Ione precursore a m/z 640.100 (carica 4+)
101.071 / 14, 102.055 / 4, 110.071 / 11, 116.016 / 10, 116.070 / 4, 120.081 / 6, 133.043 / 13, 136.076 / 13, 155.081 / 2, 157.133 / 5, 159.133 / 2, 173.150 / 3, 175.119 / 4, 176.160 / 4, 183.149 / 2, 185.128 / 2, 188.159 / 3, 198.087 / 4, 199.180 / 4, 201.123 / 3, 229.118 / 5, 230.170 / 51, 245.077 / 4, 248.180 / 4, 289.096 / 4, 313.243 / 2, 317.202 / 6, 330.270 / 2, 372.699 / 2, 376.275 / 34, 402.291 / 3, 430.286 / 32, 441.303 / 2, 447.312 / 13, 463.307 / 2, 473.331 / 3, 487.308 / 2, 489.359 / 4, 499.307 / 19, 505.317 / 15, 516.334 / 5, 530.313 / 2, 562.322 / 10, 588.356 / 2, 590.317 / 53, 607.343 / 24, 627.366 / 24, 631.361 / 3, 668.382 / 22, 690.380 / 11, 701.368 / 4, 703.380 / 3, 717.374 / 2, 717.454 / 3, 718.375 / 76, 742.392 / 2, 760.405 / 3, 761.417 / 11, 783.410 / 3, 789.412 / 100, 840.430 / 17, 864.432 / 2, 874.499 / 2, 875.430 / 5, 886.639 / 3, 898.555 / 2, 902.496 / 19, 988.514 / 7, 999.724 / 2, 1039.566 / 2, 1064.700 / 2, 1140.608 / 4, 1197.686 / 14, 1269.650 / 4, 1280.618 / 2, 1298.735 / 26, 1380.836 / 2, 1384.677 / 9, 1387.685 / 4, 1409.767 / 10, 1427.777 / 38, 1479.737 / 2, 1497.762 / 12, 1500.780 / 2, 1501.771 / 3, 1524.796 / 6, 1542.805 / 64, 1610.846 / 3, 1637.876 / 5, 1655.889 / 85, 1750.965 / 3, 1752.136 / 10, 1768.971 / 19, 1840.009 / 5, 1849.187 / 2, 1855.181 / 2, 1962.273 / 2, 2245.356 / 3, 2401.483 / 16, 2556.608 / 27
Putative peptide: [TMT6plex]-SLC[Carbamidomethyl]QAILDETK[TMT6plex]GDYEK[TMT6plex] (99%)
Modified residues: a TMT 6/10/11-plex tag on the N-terminus, carbamidomethylation on C3, a TMT 6/10/11-plex tag on K11 and a TMT 6/10/11-plex tag on K16 | Chemical formula: C103[13C]12H188N23[15N]3O36S | Intensity explained: 73% | Bond coverage: 15 of 15 | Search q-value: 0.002 | Protein match: Annexin A1 (ANXA1, P04083) | Residues: 322-337 | Peptide ends: one end was not made by the enzyme | Residues the ladder does not order: none
Identified fragments: 101.071 = immonium Q, 102.055 = immonium E, 133.043 = immonium C(cam), 136.076 = immonium Y, 157.133 = int(AI-CO), 185.128 = int(AI), 201.123 = int(LD-CO), 229.118 = int(LD), 230.170 = intact tag, 245.077 = int(DE), 289.096 = int(C[Carbamidomethyl]Q), 317.202 = b1, 376.275 = y1, 402.291 = a2, 430.286 = b2, 487.308 = y2-H2O, 505.317 = y2, 516.334 = int(TK[TMT6plex]G), 530.313 = int(K[TMT6plex]GD), 562.322 = a3, 588.356 = int(ETK[TMT6plex]), 590.317 = b3, 631.361 = int(TK[TMT6plex]GD), 668.382 = y3, 690.380 = a4, 703.380 = int(DETK[TMT6plex]), 718.375 = b4, 761.417 = a5, 783.410 = y4, 789.412 = b5, 840.430 = y5, 874.499 = a6, 902.496 = b6, 1197.686 = y6, 1298.735 = y7, 1409.767 = y8-H2O, 1427.777 = y8, 1524.796 = y9-H2O, 1542.805 = y9, 1637.876 = y10-H2O, 1655.889 = y10, 1750.965 = y11-H2O, 1768.971 = y11, 1840.009 = y12

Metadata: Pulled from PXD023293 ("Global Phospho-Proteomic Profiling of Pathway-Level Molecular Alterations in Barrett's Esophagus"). Taxon: Homo sapiens. Sample details: material: esophageal biopsy; multiplexed: Barrett's esophagus, paired adjacent normal and non-Barrett's control biopsies. Digestion was done with trypsin. Spectrometer: Q Exactive HF-X. Processing: isotope clusters collapsed and converted to charge 1; other peaks left as measured.